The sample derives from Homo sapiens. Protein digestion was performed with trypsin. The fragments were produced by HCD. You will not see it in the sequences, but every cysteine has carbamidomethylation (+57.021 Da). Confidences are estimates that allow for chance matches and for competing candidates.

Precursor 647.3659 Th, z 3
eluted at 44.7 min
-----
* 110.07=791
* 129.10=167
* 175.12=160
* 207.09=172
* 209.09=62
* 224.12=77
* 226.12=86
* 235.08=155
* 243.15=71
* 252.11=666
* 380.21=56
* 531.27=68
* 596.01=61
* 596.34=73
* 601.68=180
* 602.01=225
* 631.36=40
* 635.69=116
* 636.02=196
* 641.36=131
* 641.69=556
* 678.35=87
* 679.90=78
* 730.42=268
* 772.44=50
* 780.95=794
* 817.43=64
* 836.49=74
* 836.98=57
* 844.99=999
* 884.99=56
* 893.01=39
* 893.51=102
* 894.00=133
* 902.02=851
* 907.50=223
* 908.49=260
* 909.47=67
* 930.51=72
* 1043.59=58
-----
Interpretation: HNKTTAQVLIRFPMQR
Confidence: 99%
Chemical formula: C85H142N28O22S
Error: +9.5 ppm
Matched intensity: 79%
Cleavages seen: 8 of 15
Order not shown by the fragments: A6-R11, P13-Q15
Explained peaks:
-----
* 110.07=791 [imm H]
* 129.10=167 [unassigned]
* 175.12=160 [y1]
* 207.09=172 [unassigned]
* 209.09=62 [unassigned]
* 224.12=77 [a2]
* 226.12=86 [unassigned]
* 235.08=155 [b2-NH3]
* 243.15=71 [internal-NK]
* 252.11=666 [b2]
* 380.21=56 [b3]
* 531.27=68 [y4]
* 596.01=61 [unassigned]
* 596.34=73 [unassigned]
* 601.68=180 [y15+++]
* 602.01=225 [y15+++ 13C]
* 631.36=40 [unassigned]
* 635.69=116 [unassigned]
* 636.02=196 [unassigned]
* 641.36=131 [prec-H2O+++]
* 641.69=556 [prec-NH3+++]
* 678.35=87 [y5]
* 679.90=78 [y11++]
* 730.42=268 [y12++]
* 772.44=50 [unassigned]
* 780.95=794 [y13++]
* 817.43=64 [y6-NH3]
* 836.49=74 [unassigned]
* 836.98=57 [unassigned]
* 844.99=999 [y14++]
* 884.99=56 [unassigned]
* 893.01=39 [y15-H2O++]
* 893.51=102 [y15-NH3++]
* 894.00=133 [y15-NH3++ 13C]
* 902.02=851 [y15++]
* 907.50=223 [unassigned]
* 908.49=260 [unassigned]
* 909.47=67 [unassigned]
* 930.51=72 [y7-NH3]
* 1043.59=58 [y8-NH3]
-----